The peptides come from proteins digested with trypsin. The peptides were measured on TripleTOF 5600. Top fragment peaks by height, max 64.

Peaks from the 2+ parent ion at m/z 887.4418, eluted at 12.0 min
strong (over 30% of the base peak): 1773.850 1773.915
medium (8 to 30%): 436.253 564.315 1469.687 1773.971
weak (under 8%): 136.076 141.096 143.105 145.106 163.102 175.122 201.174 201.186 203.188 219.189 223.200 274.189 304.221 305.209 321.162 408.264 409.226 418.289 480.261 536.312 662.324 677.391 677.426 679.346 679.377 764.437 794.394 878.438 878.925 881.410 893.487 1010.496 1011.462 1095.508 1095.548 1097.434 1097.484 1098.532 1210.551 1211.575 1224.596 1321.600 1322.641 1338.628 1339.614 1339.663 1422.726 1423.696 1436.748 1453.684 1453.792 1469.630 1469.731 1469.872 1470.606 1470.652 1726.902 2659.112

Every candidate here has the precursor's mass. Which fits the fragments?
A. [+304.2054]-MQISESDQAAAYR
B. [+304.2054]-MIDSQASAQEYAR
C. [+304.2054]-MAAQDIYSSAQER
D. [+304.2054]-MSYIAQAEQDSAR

Selected: A, [+304.2054]-MQISESDQAAAYR. Matched b and y ions stand at 15 for A, 4 for B, 3 for C and 3 for D.

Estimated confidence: 0.99
Marked peaks: y1 at 175.122, y3 at 409.226, y4 at 480.261, y6 at 679.346, y7 at 794.394, y8 at 881.410, y10 at 1097.484, y11 at 1210.551, y12 at 1338.628, b1 at 436.253, b2 at 564.315, b3 at 677.391, b4 at 764.437, b5 at 893.487, b7 at 1095.548, y2-NH3 at 321.162, y6-NH3 at 662.324, y12-NH3 at 1321.600, a1 at 408.264, a2 at 536.312, parent-H2O^2+ at 878.438, parent-NH3^2+ at 878.925, immonium Y at 136.076